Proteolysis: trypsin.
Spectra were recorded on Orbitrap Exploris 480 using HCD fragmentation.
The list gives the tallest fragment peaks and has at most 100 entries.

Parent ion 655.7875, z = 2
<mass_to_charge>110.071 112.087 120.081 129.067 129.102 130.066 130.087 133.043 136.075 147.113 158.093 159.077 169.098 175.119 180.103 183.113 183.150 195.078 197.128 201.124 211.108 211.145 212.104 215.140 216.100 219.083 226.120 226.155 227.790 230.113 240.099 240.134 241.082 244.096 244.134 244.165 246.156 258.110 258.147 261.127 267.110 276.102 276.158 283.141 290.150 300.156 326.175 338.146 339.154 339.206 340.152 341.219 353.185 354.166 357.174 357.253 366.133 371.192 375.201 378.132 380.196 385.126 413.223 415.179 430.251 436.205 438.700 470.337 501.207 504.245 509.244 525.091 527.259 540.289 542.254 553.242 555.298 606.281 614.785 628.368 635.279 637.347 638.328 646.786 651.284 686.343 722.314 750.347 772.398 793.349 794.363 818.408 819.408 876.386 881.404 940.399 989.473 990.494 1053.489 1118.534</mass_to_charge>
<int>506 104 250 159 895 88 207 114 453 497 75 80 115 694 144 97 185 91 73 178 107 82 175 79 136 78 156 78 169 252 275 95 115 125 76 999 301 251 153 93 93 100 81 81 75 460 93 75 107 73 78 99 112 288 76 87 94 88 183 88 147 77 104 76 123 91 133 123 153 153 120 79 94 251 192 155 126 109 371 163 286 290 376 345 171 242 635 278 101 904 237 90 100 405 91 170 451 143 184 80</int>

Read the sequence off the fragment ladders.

Since the precursor at m/z 655.7875 has charge 2+, its neutral mass is 1309.560 Da.

In the y series, reading runs from the C-terminus and begins at water plus a proton (19.018):
y1 175.119: +156.101 = R
y2 246.156: +71.037 = A
y3 375.201: +129.045 = E
y4 504.245: +129.044 = E
y5 635.279: +131.034 = M
y6 722.314: +87.035 = S
y7 793.349: +71.035 = A
y8 940.399: +147.050 = M(+15.99)
y9 1053.489: +113.090 = L/I
Final y -> MH+: 257.08 = a gap (could be C(+57.02) + P, in either order)

The b-ion series, read from the N-terminus, with a start of 1.007 (one proton):
b2 258.110: +257.103 = a gap (could be A + W, or C(+57.02) + P, or E + Q, in either order)
b3 371.192: +113.082 = L/I

Partial sequence: [257.103 Da]LM[Oxidation]ASMEEAR. L = Leu or Ile.

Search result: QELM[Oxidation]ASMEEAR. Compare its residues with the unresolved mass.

- QE: calculated 257.101, observed 257.103
Whole peptide: calculated 1309.564 Da, measured 1309.560.

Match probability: 0.99
Peak identities: 175.119 -> y(1) | 246.156 -> y(2) | 375.201 -> y(3) | 504.245 -> y(4) | 635.279 -> y(5) | 722.314 -> y(6) | 793.349 -> y(7) | 940.399 -> y(8) | 1053.489 -> y(9) | 258.110 -> b(2) | 371.192 -> b(3) | 158.093 -> y(1)-NH3 | 876.386 -> y(8)-CH4SO | 989.473 -> y(9)-CH4SO | 240.099 -> b(2)-H2O | 241.082 -> b(2)-NH3 | 353.185 -> b(3)-H2O | 354.166 -> b(3)-NH3 | 501.207 -> b(4)-NH3 | 230.113 -> a(2) | 646.786 -> parent-H2O 2+ | 112.087 -> immonium R-NH3